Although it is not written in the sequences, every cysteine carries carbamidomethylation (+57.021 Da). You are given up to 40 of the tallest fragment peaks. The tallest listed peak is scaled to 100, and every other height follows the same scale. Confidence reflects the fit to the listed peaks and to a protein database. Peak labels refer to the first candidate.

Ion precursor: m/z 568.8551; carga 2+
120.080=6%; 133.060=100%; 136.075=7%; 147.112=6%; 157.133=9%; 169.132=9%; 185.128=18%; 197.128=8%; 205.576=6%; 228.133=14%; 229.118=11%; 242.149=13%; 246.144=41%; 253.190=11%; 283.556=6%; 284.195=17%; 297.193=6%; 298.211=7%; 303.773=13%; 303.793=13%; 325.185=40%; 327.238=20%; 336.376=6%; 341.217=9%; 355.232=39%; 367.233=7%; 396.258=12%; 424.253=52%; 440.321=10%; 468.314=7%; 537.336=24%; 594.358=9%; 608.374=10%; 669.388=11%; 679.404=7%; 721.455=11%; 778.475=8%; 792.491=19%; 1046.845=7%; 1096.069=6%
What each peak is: 133.060 is y1, 424.253 is internal PVGAV, 246.144 is y2, 325.185 is internal PVGA, 355.232 is b4, 537.336 is internal PVGAVI, 327.238 is a4, 792.491 is b9, 185.128 is b2, 284.195 is internal LGL, 228.133 is y2-H2O, 242.149 is internal ALG, 721.455 is b8, 669.388 is y7, 229.118 is y2-NH3, 440.321 is a5, 157.133 is a2, 169.132 is internal PV-CO, 341.217 is internal GAVI, 197.128 is internal PV, 468.314 is b5, 298.211 is b3, 367.233 is internal GLPV
Peptide candidates:
  IALGLPVGAVIN	almost certain, 99%
Modifications: none
Monoisotopic mass: 1135.6965 Da
Intensity explained: 78%
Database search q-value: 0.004
Protein match: Large ribosomal subunit protein uL14 (LOC116295442, A0A6P8HUQ6)
Protein positions: 16-27
Observed mass: 1135.696 Da
Peptide ends: one end was not made by the enzyme

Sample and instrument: Organism of origin: Actinia fragacea. Sample details: extract: SDT buffer protein extract, trypsin digest. The proteins were cleaved with trypsin. Peptides were fragmented with HCD and the spectra were recorded on Q Exactive HF.